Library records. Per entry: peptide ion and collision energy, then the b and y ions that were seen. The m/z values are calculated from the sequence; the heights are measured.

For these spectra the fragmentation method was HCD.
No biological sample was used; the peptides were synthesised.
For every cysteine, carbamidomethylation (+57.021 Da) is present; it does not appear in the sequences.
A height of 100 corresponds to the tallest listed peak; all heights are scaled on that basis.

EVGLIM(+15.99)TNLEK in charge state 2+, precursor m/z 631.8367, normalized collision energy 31
147.113 = 39 [y1]
229.118 = 44 [b2]
276.155 = 13 [y2]
286.140 = 40 [b3]
389.239 = 9 [y3]
399.224 = 12 [b4]
432.728 = 27 [y7++]
489.270 = 7 [y8++]
503.282 = 14 [y4]
517.781 = 6 [y9++]
567.315 = 9 [y10++]
604.330 = 50 [y5]
751.365 = 94 [y6]
864.450 = 100 [y7]
977.534 = 8 [y8]
1034.555 = 61 [y9]

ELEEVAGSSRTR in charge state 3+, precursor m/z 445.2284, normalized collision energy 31
175.119 = 5 [y1]
243.134 = 6 [b2]
260.154 = 1 [y4++]
276.167 = 1 [y2]
303.670 = 2 [y5++]
332.180 = 30 [y6++]
367.699 = 95 [y7++]
372.177 = 1 [b3]
417.233 = 74 [y8++]
481.754 = 79 [y9++]
519.300 = 1 [y4]
546.276 = 100 [y10++]
602.818 = 6 [y11++]
606.332 = 1 [y5]
663.353 = 4 [y6]
734.390 = 5 [y7]
833.459 = 1 [y8]

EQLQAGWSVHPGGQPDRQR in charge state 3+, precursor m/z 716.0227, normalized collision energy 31
175.119 = 5 [y1]
230.143 = 4 [y3++]
258.108 = 34 [b2]
303.178 = 1 [y2]
371.193 = 8 [b3]
457.234 = 2 [y8++]
459.279 = 11 [y3]
499.251 = 4 [b4]
505.760 = 35 [y9++]
570.288 = 2 [b5]
574.289 = 21 [y10++]
623.824 = 9 [y11++]
667.340 = 36 [y12++]
760.379 = 17 [y13++]
788.890 = 90 [y14++]
824.409 = 100 [y15++]
888.438 = 51 [y16++]
944.980 = 50 [y17++]
1010.513 = 5 [y9]